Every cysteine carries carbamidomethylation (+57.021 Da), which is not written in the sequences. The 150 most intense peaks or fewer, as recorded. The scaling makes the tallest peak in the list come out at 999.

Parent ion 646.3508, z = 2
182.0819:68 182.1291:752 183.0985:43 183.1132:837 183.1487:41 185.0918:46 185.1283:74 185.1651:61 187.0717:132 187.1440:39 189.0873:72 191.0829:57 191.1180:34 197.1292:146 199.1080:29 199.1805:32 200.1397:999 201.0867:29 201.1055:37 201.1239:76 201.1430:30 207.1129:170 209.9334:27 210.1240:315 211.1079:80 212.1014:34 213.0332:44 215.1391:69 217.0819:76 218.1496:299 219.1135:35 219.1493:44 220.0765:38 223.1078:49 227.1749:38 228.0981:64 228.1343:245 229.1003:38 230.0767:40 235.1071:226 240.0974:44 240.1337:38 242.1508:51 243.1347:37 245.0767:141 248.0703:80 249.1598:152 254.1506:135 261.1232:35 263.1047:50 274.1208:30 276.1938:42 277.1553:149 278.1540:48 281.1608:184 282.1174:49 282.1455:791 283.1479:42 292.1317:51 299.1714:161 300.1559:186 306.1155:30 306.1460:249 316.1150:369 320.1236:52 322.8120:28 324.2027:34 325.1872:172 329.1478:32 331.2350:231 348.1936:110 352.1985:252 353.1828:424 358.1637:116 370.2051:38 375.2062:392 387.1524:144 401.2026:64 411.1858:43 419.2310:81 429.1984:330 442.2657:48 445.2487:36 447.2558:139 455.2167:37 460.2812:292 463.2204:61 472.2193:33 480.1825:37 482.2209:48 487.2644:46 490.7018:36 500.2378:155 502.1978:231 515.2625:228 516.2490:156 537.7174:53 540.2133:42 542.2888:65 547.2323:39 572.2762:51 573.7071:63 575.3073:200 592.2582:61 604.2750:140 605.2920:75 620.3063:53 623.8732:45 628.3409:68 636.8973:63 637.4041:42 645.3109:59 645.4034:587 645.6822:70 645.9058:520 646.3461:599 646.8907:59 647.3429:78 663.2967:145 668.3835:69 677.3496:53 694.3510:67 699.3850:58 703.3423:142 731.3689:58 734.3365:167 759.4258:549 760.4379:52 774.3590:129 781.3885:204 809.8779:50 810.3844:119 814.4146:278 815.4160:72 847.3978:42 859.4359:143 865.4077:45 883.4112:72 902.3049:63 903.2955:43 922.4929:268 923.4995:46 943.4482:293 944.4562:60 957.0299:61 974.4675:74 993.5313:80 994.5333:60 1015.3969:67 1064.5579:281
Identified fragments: 218.15 (y(2) +AK), 331.24 (y(3) +I), 460.28 (y(4) +E), 575.31 (y(5) +D), 759.43 (y(7) +LA), 922.49 (y(8) +Y), 993.53 (y(9) +A), 1064.56 (y(10) +A), 228.13 (b(2) +QV), 299.17 (b(3) +A), 370.21 (b(4) +A), 201.12 (y(2)-NH3), 442.27 (y(4)-H2O), 210.12 (b(2)-H2O), 211.11 (b(2)-NH3), 281.16 (b(3)-H2O), 282.15 (b(3)-NH3), 352.20 (b(4)-H2O), 353.18 (b(4)-NH3), 515.26 (b(5)-H2O), 516.25 (b(5)-NH3), 628.34 (b(6)-H2O), 699.39 (b(7)-H2O), 814.41 (b(8)-H2O), 943.45 (b(9)-H2O), 200.14 (a(2)), 646.35 (p++), 185.13 (int(LA)), 187.07 (int(AD)), 207.11 (int(AY-CO)), 215.14 (int(EI-CO)), 217.08 (int(DE-CO)), 235.11 (int(AY)), 242.15 (int(VAA)), 243.13 (int(EI)), 245.08 (int(DE)), 249.16 (int(YL-CO)), 277.16 (int(YL)), 300.16 (int(LAD)), 306.15 (int(AAY)), 316.12 (int(ADE)), 348.19 (int(AYL)), 358.16 (int(DEI)), 419.23 (int(AAYL)), 429.20 (int(LADE)), 463.22 (int(YLAD)), 283.15 (b(3)-NH3 M+1), 815.42 (b(8)-H2O M+1), 923.50 (y(8) M+1), 944.46 (b(9)-H2O M+1), 994.53 (y(9) M+1)
Rank 1: QVAAYLADEIAK
Posterior probability: 99%
Molecular formula: C58H94N14O19; Precursor mass error: +3.9 ppm; Intensity explained: 53%; Backbone bonds with an ion: 8 of 11; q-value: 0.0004; Cleavage: one end was not made by the enzyme

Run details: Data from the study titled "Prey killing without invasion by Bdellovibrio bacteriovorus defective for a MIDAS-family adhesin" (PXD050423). Proteomics of empty E. coli prey bdelloplasts left after predation by a Bdellovibrio bacteriovorus mutant lacking the MIDAS adhesin gene bd0875. The aim was to show that predator proteins secreted during failed invasion remain in the dead prey. A single enriched sample was analysed. Recorded for this sample: organism: Escherichia coli prey with Bdellovibrio bacteriovorus predator; strain: B. bacteriovorus HD100 Δbd0875 on E. coli S17-1; material: empty bdelloplasts enriched by Percoll gradient; genotype: predator deletion of bd0875 (MIDAS adhesin). Digestion of the proteins employed trypsin. The peptide ions were fragmented by HCD; the mass spectrometer was Q Exactive.